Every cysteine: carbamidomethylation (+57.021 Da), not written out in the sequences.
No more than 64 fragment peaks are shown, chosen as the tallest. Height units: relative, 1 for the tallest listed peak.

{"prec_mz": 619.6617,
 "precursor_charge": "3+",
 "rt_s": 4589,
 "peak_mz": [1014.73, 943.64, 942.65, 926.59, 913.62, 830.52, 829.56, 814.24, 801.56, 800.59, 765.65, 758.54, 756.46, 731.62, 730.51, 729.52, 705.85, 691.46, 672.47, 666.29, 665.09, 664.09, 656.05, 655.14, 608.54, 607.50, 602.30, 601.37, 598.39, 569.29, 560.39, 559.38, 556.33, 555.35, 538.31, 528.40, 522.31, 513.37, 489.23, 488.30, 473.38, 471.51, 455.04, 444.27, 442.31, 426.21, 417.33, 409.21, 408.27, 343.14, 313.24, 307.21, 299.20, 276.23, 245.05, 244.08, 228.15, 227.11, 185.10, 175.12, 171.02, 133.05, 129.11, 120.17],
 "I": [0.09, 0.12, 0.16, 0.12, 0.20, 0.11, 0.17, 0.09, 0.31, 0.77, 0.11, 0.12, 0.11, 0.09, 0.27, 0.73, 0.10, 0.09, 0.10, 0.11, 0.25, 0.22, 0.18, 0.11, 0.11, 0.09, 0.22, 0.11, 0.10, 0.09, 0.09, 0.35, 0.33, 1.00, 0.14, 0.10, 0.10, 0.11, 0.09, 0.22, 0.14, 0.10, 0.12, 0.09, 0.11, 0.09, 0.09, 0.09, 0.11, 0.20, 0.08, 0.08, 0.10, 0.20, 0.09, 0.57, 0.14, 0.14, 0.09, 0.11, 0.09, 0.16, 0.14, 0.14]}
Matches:
1) DQVTSPGGTTIAGIAALER (very high)
Mods: none
Elemental formula: C78H133N23O29
Theoretical neutral mass: 1855.9640 Da
Mass error: -0.4 ppm
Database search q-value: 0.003
From protein: Pyrroline-5-carboxylate reductase (TGME49_236070, S8ETF2)
Protein positions: 296-314
Protein's organism: Toxoplasma gondii
Measured neutral mass: 1855.963 Da
Peak labels:
ion	m/z
y1 +R	175.12
y3 +LE	417.33
y4 +A	488.30
y5 +A	559.38
y6 +I	672.47
y7 +G	729.52
y8 +A	800.59
y9 +I	913.62
y10 +T	1014.73
y14^2	664.09
b2 +DQ	244.08
b3 +V	343.14
b4 +T	444.27
b2-NH3	227.11
b4-H2O	426.21
y4+i	489.23
y5+i	560.39
y7+i	730.51
y8+i	801.56

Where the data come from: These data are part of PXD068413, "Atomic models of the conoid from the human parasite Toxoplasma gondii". The sample comes from Toxoplasma gondii. enzyme=trypsin. Acquisition was done on Orbitrap Eclipse. Fragments were measured at unit resolution, so match them within 0.5 m/z.